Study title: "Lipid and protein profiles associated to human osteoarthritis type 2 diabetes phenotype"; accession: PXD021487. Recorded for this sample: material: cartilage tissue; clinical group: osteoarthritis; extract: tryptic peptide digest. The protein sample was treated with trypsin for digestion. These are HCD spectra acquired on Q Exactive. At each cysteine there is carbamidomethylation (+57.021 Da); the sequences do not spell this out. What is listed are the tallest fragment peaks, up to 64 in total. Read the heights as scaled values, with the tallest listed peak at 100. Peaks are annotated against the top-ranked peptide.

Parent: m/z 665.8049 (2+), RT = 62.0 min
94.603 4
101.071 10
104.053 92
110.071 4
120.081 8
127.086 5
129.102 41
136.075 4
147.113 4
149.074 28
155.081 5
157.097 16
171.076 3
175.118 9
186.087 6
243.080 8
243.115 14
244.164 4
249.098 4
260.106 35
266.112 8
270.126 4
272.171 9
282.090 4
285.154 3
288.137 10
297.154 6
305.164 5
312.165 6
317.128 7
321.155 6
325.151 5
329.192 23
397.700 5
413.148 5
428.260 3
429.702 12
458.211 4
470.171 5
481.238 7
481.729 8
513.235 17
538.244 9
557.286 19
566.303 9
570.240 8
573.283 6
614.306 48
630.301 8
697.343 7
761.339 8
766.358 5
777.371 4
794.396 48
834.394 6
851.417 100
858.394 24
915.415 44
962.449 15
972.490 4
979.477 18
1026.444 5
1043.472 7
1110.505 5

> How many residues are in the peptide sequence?
13 amino acid residues.

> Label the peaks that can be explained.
[(175.118, "y1 +R"), (272.171, "y2 +P"), (329.192, "y3 +G"), (557.286, "y5 +PM"), (614.306, "y6 +G"), (761.339, "y7 +M[Oxidation]"), (858.394, "y8 +P"), (429.702, "y8 2+"), (915.415, "y9 +G"), (458.211, "y9 2+"), (1043.472, "y10 +Q"), (157.097, "b2 +GV"), (288.137, "b3 +M"), (312.165, "y3-NH3"), (697.343, "y7-CH4SO"), (794.396, "y8-CH4SO"), (397.700, "y8-CH4SO 2+"), (851.417, "y9-CH4SO"), (979.477, "y10-CH4SO"), (1026.444, "y10-NH3"), (270.126, "b3-H2O"), (129.102, "a2"), (127.086, "internal GP-CO"), (155.081, "internal GP"), (186.087, "internal QG"), (260.106, "internal MQ"), (317.128, "internal MQG"), (101.071, "imm Q"), (104.053, "imm M")]

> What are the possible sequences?
GVMQGPM[Oxidation]GPMGPR
Certainty: fairly high

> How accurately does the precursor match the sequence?
The calculated value is m/z 665.8069, and the resulting error is -3.0 ppm.

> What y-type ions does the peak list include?
y1, y2, y3, y5, y6, y7, y8, y9 and y10.

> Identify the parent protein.
Collagen alpha-1(II) chain (COL2A1, P02458), residues 197 to 209.

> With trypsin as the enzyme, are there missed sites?
Zero missed sites.